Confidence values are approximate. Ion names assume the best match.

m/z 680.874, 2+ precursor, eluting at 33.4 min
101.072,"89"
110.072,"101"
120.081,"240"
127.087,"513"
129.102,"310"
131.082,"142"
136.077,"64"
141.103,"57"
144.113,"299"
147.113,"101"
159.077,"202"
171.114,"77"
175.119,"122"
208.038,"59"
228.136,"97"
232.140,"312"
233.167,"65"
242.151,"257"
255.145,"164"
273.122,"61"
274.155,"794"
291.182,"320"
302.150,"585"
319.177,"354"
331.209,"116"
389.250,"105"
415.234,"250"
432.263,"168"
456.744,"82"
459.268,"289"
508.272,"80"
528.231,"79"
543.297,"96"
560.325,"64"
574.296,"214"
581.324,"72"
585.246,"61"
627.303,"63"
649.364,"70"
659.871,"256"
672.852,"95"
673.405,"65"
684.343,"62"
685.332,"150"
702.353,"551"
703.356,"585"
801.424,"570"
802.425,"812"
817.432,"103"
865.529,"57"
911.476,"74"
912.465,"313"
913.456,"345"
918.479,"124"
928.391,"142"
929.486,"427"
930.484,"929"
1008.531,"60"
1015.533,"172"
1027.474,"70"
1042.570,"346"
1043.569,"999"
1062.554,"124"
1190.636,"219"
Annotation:
175.119 y1
232.140 y2
331.209 y3
459.268 y4
574.296 y5
702.353 y6
801.424 y7
929.486 y8
1042.570 y9
319.177 b2
432.263 b3
560.325 b4
684.343 y6-H2O
685.332 y6-NH3
911.476 y8-H2O
912.465 y8-NH3
302.150 b2-NH3
415.234 b3-NH3
543.297 b4-NH3
144.113 a1
291.182 a2
101.072 immonium Q
120.081 immonium F
Suggested sequence: K[Carbamyl]FIQVQDQVGR
ID confidence: very likely
Formula: C59H97N19O18 | Measured neutral mass: 1359.733 Da

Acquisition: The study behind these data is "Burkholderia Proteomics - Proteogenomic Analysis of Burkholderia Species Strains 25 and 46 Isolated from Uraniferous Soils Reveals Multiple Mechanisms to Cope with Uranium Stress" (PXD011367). The sample was obtained from Burkholderia sp. H5.7(2011). Two Burkholderia strains isolated from uranium-contaminated soil were grown in microcosms with or without uranyl nitrate to study how they cope with uranium stress. Cell proteomes from treated and untreated cultures at day 1, the time of maximum uranium depletion, were compared by label-free shotgun proteomics alongside genome sequencing. Sample details: strain: SRS-46; genome: SAMN08567954; material: cells; treatment: uranyl nitrate; dose: 1000 µM uranium; time: 1 day; medium: 4 M medium with 0.04% yeast extract. Cleaved with trypsin. Spectrometer: Q Exactive.